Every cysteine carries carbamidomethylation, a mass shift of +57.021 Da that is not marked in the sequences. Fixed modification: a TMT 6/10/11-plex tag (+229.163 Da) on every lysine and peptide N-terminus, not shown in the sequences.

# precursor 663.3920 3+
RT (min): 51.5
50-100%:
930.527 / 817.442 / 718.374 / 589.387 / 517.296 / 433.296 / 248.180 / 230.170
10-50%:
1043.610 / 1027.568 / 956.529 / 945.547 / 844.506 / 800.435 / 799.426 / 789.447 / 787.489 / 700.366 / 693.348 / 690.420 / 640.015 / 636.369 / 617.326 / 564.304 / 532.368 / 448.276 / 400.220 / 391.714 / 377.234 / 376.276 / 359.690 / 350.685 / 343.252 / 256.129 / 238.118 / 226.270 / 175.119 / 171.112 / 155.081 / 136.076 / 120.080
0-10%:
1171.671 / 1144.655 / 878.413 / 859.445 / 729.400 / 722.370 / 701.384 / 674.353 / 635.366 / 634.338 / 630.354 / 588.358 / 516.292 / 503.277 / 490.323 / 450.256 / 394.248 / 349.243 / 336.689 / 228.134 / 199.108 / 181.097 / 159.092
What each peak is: 433.296 -> y2 | 817.442 -> b5 | 930.527 -> b6 | 230.170 -> intact tag | 718.374 -> b4 | 589.387 -> y4 | 787.489 -> y6 | 376.276 -> y1 | 844.506 -> y7 | 532.368 -> y3 | 700.366 -> b4-H2O | 945.547 -> y8 | 1043.610 -> b7 | 171.112 -> PT-CO internal | 789.447 -> a5 | 238.118 -> TGP-H2O internal | 617.326 -> b3 | 343.252 -> b1 | 256.129 -> TGP internal | 155.081 -> GP internal | 799.426 -> b5-H2O | 503.277 -> b2 | 199.108 -> PT internal | 1144.655 -> b8 | 181.097 -> PT-H2O internal | 394.248 -> y6++
Peptide call: LCNTVLITGPTGVGK
Chance of being right: 0.99
Other candidates: none in contention
Monoisotopic mass: 1987.1542 Da; Mass error: -0.0 ppm; Cleavages seen: 13 of 14; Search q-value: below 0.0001; Precursor neutral mass: 1987.154 Da; Residues whose order the peaks leave open: P10-T11

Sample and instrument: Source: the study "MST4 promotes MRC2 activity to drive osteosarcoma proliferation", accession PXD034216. The specimen is from Homo sapiens. Sample conditions: strain: SaOS-2; material: osteosarcoma cells; tmt mix: MST4 overexpression and empty vector control, three replicates each. The peptides result from digestion with trypsin. The mass spectrometer used was Orbitrap Fusion, with HCD as the fragmentation method.